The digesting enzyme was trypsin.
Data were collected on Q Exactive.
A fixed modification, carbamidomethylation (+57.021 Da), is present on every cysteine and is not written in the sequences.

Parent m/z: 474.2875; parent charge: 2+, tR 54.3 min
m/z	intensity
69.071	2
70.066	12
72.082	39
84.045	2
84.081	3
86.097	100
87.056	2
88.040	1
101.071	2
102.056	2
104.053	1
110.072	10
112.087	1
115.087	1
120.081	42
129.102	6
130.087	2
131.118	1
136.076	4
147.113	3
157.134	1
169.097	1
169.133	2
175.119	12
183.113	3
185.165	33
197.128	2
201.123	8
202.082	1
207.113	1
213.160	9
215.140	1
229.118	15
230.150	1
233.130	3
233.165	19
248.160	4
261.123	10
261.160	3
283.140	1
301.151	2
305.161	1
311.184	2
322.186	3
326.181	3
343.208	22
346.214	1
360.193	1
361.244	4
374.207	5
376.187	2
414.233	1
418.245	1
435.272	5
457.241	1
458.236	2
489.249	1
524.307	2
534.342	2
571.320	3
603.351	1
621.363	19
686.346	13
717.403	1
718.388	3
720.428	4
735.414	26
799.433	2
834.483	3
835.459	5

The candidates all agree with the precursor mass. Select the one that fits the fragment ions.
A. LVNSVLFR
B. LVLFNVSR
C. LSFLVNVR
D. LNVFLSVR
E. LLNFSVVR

A
For the b and y ions, the match counts are 10 for A, 4 for B, 3 for C, 5 for D and 2 for E.

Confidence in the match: 0.99
Ion assignments:
- imm V, 72.08
- imm L/I, 86.10
- imm N, 87.06
- imm R-NH3, 112.09
- imm F, 120.08
- y1, 175.12
- a2, 185.17
- NS internal, 202.08
- b2, 213.16
- LF-CO internal, 233.17
- LF internal, 261.16
- VNS-H2O internal, 283.14
- VNS internal, 301.15
- y2-NH3, 305.16
- y5^2+, 311.18
- y2, 322.19
- b4, 414.23
- y3-NH3, 418.25
- y3, 435.27
- y4, 534.34
- y5, 621.36
- y6-H2O, 717.40
- y6-NH3, 718.39
- y6, 735.41
- y7, 834.48
Likely co-fragmented peptide: IDVPYITK (2+, m/z 474.77): y1 147.11, b2 229.12, y2 248.16, y3 361.24, y4 524.31, y6 720.43, y7 835.46